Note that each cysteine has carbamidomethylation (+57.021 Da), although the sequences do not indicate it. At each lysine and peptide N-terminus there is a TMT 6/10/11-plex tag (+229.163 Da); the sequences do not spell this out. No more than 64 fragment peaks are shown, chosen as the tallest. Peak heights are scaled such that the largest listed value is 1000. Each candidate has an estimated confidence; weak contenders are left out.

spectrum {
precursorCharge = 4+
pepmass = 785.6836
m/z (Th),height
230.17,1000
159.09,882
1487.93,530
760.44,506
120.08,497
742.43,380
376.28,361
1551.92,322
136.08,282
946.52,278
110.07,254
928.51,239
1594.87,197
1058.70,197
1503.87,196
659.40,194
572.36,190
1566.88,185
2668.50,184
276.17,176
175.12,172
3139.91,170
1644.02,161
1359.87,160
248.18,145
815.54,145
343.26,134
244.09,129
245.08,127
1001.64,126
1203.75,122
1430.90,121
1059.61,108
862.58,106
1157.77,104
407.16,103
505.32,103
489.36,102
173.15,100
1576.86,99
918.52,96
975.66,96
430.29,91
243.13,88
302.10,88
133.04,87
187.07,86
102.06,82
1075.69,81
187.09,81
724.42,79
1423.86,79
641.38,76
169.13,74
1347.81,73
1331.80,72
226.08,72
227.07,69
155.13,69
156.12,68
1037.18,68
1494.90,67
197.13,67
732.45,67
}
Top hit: LSAASTWLEDEGVGATTVM[Oxidation]LKEK (very high)
Calculated mass: 3138.7091 Da; Error: -1.2 ppm; Intensity explained: 61%; Backbone bonds with an ion: 14 of 22; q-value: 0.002; Protein's organism: Homo sapiens
Explained peaks:
imm(E): 102.06
imm(W): 159.09
tag ion: 230.17
internal DEG: 302.10
b1: 343.26
y1: 376.28
b2: 430.29
y2: 505.32
b4: 572.36
b5-H2O: 641.38
b5: 659.40
a6: 732.45
b6-H2O: 742.43
b6: 760.44
y3: 862.58
a7: 918.52
b7-H2O: 928.51
b7: 946.52
y4: 975.66
y5-CH4SO: 1058.70
b8: 1059.61
y6-CH4SO: 1157.77
y6-H2O: 1203.75
y8-CH4SO: 1359.87
y8: 1423.86
y9-CH4SO: 1430.90
y10-CH4SO: 1487.93
y9: 1494.90
y10: 1551.92
y12-CH4SO: 1644.02

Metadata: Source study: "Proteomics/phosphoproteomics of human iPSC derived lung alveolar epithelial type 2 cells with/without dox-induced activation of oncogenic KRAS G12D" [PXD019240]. In terms of species, the sample is from Homo sapiens. The sample: strain: iPSC line with NKX2-1 GFP and SFTPC tdTomato reporters; material: iPSC-derived alveolar epithelial type 2 cells; genotype: doxycycline-inducible KRAS G12D in AAVS1; extract: whole proteome; tmt mix: doxycycline vs vehicle. enzyme=trypsin. These spectra were measured on Q Exactive HF-X. Note that fragments of known charge are reported as if singly charged.